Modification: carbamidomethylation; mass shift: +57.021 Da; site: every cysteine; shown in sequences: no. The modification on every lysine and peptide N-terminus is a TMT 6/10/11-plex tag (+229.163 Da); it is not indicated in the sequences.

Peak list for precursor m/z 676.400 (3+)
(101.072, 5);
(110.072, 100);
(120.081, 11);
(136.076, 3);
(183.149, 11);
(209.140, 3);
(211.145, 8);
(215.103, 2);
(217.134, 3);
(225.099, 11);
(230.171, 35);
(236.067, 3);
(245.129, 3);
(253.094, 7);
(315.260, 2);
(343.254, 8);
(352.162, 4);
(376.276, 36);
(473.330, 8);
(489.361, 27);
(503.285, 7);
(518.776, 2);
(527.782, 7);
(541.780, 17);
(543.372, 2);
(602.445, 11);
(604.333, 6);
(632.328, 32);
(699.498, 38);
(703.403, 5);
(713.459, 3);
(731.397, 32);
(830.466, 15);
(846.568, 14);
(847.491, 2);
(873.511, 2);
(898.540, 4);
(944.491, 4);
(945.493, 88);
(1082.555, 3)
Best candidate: LCEVVDHVFPLLK
Confidence in the match: 0.99
Mods: only the fixed ones
Formula: C89[13C]8H157N19[15N]2O23S
Matched intensity: 92%
Backbone bonds with an ion: 12 of 12
Protein's organism: Mus musculus
Precursor neutral mass: 2026.178 Da
Order taken from the database: none
Ions assigned: 376.276 y1 +K | 489.361 y2 +L | 602.445 y3 +L | 699.498 y4 +P | 846.568 y5 +F | 343.254 b1 +L | 503.285 b2 +C | 632.328 b3 +E | 731.397 b4 +V | 830.466 b5 +V | 945.493 b6 +D | 1082.555 b7 +H | 541.780 b7(2+) | 315.260 a1 | 604.333 a3 | 703.403 a4 | 183.149 internal PL-CO | 211.145 internal PL | 215.103 internal VD | 217.134 internal FP-CO | 225.099 internal DH-CO | 245.129 internal FP | 253.094 internal DH | 352.162 internal VDH | 110.072 immonium H | 120.081 immonium F | 230.171 intact tag

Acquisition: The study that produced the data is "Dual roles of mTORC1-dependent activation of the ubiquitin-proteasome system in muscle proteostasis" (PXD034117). Source organism: Mus musculus. enzyme=trypsin. The data come from Q Exactive HF.